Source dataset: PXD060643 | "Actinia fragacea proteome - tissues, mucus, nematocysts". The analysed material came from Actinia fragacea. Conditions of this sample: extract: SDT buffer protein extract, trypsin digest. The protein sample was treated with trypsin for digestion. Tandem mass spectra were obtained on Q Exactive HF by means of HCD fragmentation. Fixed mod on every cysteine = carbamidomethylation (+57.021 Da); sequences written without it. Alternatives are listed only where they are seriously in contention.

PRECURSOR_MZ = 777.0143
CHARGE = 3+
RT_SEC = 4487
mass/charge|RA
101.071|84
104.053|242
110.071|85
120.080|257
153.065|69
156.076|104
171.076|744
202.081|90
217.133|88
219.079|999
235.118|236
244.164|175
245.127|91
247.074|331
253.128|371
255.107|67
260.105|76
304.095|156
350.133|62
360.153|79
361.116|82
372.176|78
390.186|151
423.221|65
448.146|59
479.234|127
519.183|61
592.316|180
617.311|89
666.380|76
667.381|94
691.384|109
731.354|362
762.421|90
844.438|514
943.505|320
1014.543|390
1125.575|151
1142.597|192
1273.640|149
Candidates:
1. DMGGSASTSDFMQAVINNLHPH: 99%
Modified residues: none; Chemical formula: C97H149N29O34S2; Monoisotopic mass: 2328.0263 Da; Intensity explained: 75%; Stretches of unproven order: D1-M2, S7-F11, N18-L19
Peak identities: 156.08 is y1, 253.13 is y2, 390.19 is y3, 617.31 is y5, 731.35 is y6, 844.44 is y7, 943.51 is y8, 1014.54 is y9, 1142.60 is y10, 1273.64 is y11, 247.07 is b2, 304.10 is b3, 361.12 is b4, 448.15 is b5, 519.18 is b6, 235.12 is y2-H2O, 372.18 is y3-H2O, 1125.58 is y10-NH3, 219.08 is a2, 202.08 is internal GGS, 260.11 is internal MQ, 350.13 is internal SDF, 479.23 is internal NNLH, 101.07 is Imm-Q, 104.05 is Imm-M, 110.07 is Imm-H, 120.08 is Imm-F